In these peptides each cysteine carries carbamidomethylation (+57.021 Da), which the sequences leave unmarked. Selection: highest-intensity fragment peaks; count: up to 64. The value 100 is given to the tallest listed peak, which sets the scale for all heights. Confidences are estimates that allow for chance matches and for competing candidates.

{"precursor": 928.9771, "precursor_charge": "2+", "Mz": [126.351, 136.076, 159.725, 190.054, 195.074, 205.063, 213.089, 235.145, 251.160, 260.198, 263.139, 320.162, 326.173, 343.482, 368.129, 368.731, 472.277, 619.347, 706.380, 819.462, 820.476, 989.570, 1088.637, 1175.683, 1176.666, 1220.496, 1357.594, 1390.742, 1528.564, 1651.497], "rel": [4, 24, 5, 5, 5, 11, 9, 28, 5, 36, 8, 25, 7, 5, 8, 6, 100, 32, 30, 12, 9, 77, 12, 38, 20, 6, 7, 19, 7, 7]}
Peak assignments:
472.277  y(4)
989.570  y(9)
1175.683  y(11)
260.198  y(2)
619.347  y(5)
706.380  y(6)
235.145  a(2)
320.162  b(3)
136.076  immonium Y
1088.637  y(10)
819.462  y(7)
205.063  GM[Oxidation] internal
213.089  PD internal
368.129  YGM[Oxidation] internal
263.139  b(2)
326.173  PDI internal
Rank 1: VYGM[Oxidation]SQSVGLLSFPDIK (firm)
PTMs: oxidation on M4 | Elemental formula: C84H133N19O26S | Precursor mass error: +0.4 ppm | Matched intensity: 81% | Source protein: Paraplegin (LOC113504325, A0A7E5WNR7) | Location: 658-674 | Measured neutral mass: 1855.940 Da

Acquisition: The study's record names Spodoptera frugiperda and Trichoplusia ni. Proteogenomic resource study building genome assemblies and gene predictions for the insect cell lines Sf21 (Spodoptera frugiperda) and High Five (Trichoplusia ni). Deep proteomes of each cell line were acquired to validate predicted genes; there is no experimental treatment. Sample details: strain: High Five; material: cells; extract: tryptic peptides, high pH reversed-phase prefractionated; method: MaxQuant Andromeda peak list, HCD FTMS. Proteins were proteolysed with trypsin. These are deconvoluted peaks, so an ion of higher charge, the precursor included, can appear at its 1+ m/z.